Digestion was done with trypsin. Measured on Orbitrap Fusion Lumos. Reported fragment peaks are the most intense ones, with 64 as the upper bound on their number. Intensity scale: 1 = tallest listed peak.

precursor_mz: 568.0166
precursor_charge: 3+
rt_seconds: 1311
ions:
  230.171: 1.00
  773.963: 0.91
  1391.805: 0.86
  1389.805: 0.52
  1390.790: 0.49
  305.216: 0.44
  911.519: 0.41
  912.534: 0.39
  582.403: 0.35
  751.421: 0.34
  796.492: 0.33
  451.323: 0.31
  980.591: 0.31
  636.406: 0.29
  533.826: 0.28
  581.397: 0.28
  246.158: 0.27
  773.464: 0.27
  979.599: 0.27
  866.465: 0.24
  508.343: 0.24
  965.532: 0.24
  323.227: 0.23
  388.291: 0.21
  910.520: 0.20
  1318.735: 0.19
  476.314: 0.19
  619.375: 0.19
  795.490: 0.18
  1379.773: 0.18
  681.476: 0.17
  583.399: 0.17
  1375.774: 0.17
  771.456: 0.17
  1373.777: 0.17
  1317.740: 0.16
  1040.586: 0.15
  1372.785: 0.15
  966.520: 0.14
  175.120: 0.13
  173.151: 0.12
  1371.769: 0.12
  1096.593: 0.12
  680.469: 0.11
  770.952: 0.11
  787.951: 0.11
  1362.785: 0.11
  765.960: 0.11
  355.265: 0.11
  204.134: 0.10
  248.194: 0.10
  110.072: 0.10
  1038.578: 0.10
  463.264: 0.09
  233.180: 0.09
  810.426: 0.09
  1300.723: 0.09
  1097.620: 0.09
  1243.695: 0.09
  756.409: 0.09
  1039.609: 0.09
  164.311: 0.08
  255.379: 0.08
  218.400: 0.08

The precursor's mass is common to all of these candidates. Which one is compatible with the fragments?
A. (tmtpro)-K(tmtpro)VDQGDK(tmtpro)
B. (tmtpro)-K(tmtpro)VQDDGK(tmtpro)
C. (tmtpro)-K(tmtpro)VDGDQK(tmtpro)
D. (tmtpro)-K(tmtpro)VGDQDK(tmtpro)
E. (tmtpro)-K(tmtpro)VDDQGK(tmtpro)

Answer: E
In terms of matched b and y ions, the counts are 5 for A, 4 for B, 5 for C, 3 for D and 8 for E.

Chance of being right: 0.99
Peak labels: whole tag at 305.216, y(4) at 751.421, y(1) at 451.323, y(3) at 636.406, b(4)²⁺ at 533.826, y(2)-NH3²⁺ at 246.158, y(5) at 866.465, y(2) at 508.343, y(6) at 965.532, b(3)²⁺ at 476.314, y(3)-NH3 at 619.375